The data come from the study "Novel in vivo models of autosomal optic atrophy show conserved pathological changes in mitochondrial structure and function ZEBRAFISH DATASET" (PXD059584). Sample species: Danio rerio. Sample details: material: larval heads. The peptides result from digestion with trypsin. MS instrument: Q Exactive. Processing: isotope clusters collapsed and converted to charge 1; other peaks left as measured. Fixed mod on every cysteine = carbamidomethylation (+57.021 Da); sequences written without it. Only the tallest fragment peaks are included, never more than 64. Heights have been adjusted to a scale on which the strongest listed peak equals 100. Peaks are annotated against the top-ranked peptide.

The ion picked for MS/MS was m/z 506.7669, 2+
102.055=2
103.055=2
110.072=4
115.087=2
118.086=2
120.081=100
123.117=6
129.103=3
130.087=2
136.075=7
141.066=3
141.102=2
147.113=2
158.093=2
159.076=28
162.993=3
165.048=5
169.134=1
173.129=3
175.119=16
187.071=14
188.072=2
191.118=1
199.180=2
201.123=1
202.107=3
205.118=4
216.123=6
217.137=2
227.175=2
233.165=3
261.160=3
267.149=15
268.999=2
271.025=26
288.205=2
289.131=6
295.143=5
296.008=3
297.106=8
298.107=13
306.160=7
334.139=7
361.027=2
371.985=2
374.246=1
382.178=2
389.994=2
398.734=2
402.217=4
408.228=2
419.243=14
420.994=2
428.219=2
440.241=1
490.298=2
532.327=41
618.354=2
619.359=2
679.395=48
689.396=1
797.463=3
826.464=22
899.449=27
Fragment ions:
- 120.081: immonium F
- 158.093: y1-NH3
- 159.076: a2
- 175.119: y1
- 187.071: b2
- 199.180: int. LL-CO
- 227.175: int. LL
- 233.165: int. FL-CO
- 261.160: int. FL
- 267.149: int. FF-CO
- 289.131: y2-NH3
- 295.143: int. FF
- 306.160: y2
- 334.139: b3
- 374.246: int. FLL
- 402.217: y3-NH3
- 408.228: int. FFL
- 419.243: y3
- 532.327: y4
- 679.395: y5
- 826.464: y6
Best candidate: DAFFLLMR [confident]
Elemental formula: C48H73N11O11S; Calculated mass: 1011.5212 Da; Error: -1.9 ppm; Intensity explained: 66%; Cleavages seen: 6 of 7; Observed mass: 1011.519 Da